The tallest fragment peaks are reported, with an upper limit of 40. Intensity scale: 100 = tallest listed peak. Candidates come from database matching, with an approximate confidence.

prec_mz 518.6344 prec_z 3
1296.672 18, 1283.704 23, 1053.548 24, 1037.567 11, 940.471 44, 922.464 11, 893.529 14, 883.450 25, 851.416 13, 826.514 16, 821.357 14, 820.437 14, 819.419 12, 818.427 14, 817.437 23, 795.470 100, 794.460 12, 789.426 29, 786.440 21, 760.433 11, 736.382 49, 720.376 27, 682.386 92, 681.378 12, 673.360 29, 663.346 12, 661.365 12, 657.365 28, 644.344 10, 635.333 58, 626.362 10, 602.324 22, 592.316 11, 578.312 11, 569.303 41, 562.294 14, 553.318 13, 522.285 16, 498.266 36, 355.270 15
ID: KFTNAVVLQQHIR (prob. 90%)
Mods: none; Precursor mass error: -1.6 ppm; Explained intensity: 10%; Neutral mass: 1552.881 Da; Residues the ladder does not order: K1-A5, Q10-R13
Peak labels:
553.318  y4
562.294  b5
644.344  b6-NH3
661.365  b6
681.378  y5
760.433  b7
794.460  y6
893.529  y7

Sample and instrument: Sample: Mus musculus. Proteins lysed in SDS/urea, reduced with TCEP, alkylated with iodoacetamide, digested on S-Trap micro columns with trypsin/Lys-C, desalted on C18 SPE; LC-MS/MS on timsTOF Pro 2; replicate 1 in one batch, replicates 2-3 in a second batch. Protease: trypsin. The mass spectrometer used for acquisition was timsTOF Pro 2. These are deconvoluted peaks, so an ion of higher charge, the precursor included, can appear at its 1+ m/z.